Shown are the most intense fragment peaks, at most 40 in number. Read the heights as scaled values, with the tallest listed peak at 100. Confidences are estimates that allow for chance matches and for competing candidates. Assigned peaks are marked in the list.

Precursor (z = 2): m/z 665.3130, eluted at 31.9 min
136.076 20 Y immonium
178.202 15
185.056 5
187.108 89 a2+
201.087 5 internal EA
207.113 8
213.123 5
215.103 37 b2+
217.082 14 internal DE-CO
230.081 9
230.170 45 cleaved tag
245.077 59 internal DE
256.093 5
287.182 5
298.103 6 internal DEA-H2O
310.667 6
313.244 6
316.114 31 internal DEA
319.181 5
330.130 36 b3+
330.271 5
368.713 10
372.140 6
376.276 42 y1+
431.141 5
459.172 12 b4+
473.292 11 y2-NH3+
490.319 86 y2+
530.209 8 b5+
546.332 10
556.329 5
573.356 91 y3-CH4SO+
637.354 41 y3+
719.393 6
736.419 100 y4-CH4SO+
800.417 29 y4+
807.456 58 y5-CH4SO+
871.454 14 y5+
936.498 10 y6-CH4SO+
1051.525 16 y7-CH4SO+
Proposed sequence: DVDEAYM[+15.9949]NK[+229.1629]
Confidence: 99%
Matched intensity: 88%
Backbone bonds with an ion: 7 of 8
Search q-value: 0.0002
Protein: Keratin, type II cytoskeletal 8 (Krt8, P11679)
Location: 205-213
Organism: Mus musculus
Neutral mass: 1328.611 Da

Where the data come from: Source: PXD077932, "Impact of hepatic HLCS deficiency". The sample was obtained from Mus musculus. Sample conditions: run type: fraction series; material: liver; genotype: Hlcs floxed; time: 24 h fasted; tmt mix: eGFP-injected control and iCre-injected Hlcs liver knockout; fraction: 19. Proteins were digested with trypsin. The spectra come from Orbitrap Fusion Lumos, and fragmentation was by HCD.